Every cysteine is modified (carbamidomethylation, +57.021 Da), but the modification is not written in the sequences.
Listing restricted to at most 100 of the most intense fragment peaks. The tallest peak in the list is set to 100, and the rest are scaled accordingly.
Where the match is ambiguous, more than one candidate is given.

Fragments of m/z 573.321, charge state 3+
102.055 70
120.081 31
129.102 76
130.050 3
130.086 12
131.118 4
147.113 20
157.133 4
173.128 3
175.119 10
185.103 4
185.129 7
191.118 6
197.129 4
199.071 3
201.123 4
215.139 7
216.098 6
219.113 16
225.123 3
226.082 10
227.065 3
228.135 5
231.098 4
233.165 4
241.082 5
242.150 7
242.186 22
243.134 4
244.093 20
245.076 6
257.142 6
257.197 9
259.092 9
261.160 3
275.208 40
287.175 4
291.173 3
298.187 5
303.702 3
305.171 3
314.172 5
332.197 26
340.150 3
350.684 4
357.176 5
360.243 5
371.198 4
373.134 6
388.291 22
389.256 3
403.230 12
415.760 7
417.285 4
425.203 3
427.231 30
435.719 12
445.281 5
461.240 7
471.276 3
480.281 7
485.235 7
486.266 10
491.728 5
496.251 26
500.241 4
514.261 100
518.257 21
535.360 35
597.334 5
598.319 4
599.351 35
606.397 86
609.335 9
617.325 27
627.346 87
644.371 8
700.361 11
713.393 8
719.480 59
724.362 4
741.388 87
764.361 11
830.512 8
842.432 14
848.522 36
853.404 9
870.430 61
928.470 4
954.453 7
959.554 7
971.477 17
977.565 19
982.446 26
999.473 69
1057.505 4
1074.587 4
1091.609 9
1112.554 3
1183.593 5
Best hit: (+27.99)-RIESLNEEIAFLKK, 0.80
Identified fragments: 147.11: y1 +K, 275.21: y2 +K, 388.29: y3 +L, 535.36: y4 +F, 606.40: y5 +A, 303.70: y5^2, 719.48: y6 +I, 360.24: y6^2, 848.52: y7 +E, 977.57: y8 +E, 1091.61: y9 +N, 185.10: b1 +(+27.99)-R, 298.19: b2 +I, 427.23: b3 +E, 514.26: b4 +S, 627.35: b5 +L, 314.17: b5^2, 741.39: b6 +N, 371.20: b6^2, 870.43: b7 +E, 435.72: b7^2, 999.47: b8 +E, 500.24: b8^2, 1112.55: b9 +I, 1183.59: b10 +A, 129.10: y1-H2O, 130.09: y1-NH3, 257.20: y2-H2O, 830.51: y7-H2O, 415.76: y7-H2O^2, 959.55: y8-H2O, 480.28: y8-H2O^2, 1074.59: y9-NH3, 496.25: b4-H2O, 609.34: b5-H2O, 305.17: b5-H2O^2, 724.36: b6-NH3, 853.40: b7-NH3, 982.45: b8-NH3, 491.73: b8-NH3^2, 486.27: a4, 599.35: a5, 713.39: a6, 842.43: a7, 971.48: a8, 157.13: int. IA-CO, 173.13: int. SL-CO, 185.13: int. IA, 191.12: int. AF-CO, 201.12: int. SL, 215.14: int. IE-CO, 216.10: int. NE-CO, 219.11: int. AF, 225.12: int. IE-H2O, 226.08: int. NE-H2O, 228.14: int. LN, 231.10: int. EE-CO, 233.17: int. FL-CO, 241.08: int. EE-H2O, 242.19: int. LK, 243.13: int. IE, 244.09: int. NE, 259.09: int. EE, 261.16: int. FL, 332.20: int. IAF, 357.18: int. LNE, 373.13: int. NEE, 389.26: int. FLK, 445.28: int. IAFL, 461.24: int. EIAF, 102.06: immonium E, 120.08: immonium F

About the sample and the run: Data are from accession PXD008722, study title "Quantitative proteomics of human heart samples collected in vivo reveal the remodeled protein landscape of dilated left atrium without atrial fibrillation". Sample origin: Homo sapiens. Conditions of this sample: material: right atrium biopsy; clinical group: mitral valve regurgitation; fraction: 10. Enzyme used for proteolysis: trypsin. The mass spectrometer used was Q Exactive, with HCD as the fragmentation method.